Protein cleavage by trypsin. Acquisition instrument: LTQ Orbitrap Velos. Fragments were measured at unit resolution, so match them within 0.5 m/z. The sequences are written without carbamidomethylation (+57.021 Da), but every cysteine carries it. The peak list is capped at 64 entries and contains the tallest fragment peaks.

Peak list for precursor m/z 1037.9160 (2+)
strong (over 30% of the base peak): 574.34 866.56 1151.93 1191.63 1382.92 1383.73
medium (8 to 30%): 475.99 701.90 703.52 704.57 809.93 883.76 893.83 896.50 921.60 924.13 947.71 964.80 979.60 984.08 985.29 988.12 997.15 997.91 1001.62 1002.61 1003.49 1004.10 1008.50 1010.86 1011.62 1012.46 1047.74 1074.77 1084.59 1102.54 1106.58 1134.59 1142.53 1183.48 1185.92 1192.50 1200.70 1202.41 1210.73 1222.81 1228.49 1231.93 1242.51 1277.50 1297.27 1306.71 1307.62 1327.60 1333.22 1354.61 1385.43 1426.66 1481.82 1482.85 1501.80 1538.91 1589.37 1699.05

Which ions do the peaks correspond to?
  866.56 y7
  1382.92 y12
  1151.93 y10
  1383.73 y12+i
  1191.63 b11-18
  574.34 y5
  1222.81 y11
  703.52 y6
  1481.82 y13
  1482.85 y13+i
  1699.05 y15
  1134.59 y10-17
  893.83 y16^2
  1501.80 b13
  979.60 y8
  1354.61 b12-18
  896.50 a8
  1192.50 b11-18+i

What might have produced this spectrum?
CESGCVCADGLYENLDGR
Probability correct: 0.99
Also possible: none in contention

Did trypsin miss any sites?
No, none.